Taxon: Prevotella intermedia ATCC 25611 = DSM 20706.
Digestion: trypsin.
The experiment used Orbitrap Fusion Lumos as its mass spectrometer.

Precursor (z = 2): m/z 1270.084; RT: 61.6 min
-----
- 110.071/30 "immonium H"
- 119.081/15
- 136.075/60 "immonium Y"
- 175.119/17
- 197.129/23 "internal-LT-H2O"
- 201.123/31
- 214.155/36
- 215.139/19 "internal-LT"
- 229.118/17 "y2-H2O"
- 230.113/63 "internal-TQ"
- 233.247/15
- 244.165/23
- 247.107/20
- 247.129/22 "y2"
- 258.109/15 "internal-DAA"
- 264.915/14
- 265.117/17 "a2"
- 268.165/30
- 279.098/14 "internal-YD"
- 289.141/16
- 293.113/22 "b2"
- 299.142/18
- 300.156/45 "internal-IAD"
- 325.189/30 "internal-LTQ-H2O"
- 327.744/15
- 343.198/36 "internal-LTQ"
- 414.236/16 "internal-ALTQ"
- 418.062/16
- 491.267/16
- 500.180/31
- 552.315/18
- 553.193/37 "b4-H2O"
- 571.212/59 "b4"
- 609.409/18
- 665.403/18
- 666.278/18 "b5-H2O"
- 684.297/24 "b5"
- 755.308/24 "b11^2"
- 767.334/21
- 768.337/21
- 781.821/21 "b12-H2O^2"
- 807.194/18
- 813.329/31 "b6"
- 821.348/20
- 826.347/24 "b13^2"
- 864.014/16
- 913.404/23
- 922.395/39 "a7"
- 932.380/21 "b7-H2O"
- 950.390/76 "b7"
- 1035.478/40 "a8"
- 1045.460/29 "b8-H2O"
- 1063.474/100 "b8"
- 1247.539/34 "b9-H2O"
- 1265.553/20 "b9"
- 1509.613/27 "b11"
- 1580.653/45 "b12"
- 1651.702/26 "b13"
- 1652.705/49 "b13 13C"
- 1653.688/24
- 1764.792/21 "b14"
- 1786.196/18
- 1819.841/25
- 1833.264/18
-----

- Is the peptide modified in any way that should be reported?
  Yes. Modification entry: oxidation on W9.

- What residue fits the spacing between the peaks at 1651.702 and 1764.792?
  Measured gap 113.090 versus residue mass 113.084: a match to leucine or isoleucine (L/I).

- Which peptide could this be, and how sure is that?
  EYYDLEHLW(ox)EDAALTQIADLD
Assignment confidence: 90%

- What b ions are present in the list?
  b2, b4, b5, b6, b7, b8, b9, b11, b12, b13 and b14.

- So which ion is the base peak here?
  The identity of the m/z 1063.474 peak is b8: the first 8 residues (EYYDLEHL), charge 1+.